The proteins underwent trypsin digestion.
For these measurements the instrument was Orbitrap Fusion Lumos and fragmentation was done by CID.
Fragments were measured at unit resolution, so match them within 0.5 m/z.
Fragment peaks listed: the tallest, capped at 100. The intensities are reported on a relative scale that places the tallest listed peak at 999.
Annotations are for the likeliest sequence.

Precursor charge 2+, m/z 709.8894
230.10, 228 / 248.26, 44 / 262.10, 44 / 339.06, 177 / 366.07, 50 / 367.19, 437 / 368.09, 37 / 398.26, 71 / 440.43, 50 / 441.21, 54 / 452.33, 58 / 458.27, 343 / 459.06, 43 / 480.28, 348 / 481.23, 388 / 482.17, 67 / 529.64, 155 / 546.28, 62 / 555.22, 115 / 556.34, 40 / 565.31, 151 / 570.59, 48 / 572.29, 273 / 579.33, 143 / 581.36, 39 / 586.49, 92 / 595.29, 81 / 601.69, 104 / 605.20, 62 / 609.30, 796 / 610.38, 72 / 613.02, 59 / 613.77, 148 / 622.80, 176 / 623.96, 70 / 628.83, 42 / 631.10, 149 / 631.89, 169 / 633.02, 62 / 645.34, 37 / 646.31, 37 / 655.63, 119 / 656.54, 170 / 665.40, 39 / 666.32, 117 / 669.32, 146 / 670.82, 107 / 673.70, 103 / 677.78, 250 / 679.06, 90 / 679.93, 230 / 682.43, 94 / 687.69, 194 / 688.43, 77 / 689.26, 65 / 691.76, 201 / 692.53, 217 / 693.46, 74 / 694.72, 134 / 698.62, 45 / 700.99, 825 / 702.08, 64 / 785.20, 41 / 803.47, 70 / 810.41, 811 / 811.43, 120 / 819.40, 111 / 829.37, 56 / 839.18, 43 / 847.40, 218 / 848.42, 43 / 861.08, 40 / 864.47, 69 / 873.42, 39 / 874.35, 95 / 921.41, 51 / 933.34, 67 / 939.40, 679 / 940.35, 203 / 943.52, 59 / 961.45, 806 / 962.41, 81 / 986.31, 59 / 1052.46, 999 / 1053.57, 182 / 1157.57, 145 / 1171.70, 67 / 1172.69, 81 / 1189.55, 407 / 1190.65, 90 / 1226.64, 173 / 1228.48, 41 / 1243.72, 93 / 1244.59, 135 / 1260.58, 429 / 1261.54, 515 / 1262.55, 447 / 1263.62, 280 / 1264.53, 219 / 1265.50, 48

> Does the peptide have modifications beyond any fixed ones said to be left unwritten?
Yes, the peptide carries a TMT 6/10/11-plex tag on the N-terminus.

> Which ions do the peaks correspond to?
[(262.10, "y2"), (367.19, "b1"), (368.09, "b1 isotope"), (441.21, "y4-NH3"), (452.33, "a2"), (458.27, "y4"), (480.28, "b2"), (481.23, "b6^2"), (555.22, "y5-NH3"), (556.34, "y5-NH3 isotope"), (572.29, "y5"), (579.33, "b8^2"), (581.36, "a3"), (609.30, "b3"), (610.38, "b3 isotope"), (622.80, "b9^2"), (682.43, "a4"), (700.99, "p-H2O^2"), (810.41, "y7"), (811.43, "y7 isotope"), (819.40, "a5"), (829.37, "b5-H2O"), (847.40, "b5"), (848.42, "b5 isotope"), (921.41, "y8-H2O"), (939.40, "y8"), (940.35, "y8 isotope"), (943.52, "b6-H2O"), (961.45, "b6"), (962.41, "b6 isotope"), (1052.46, "y9"), (1053.57, "y9 isotope"), (1157.57, "b8"), (1226.64, "b9-H2O"), (1244.59, "b9")]

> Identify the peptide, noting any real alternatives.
{"(tmt)-HLETHNPVSR": "99%"}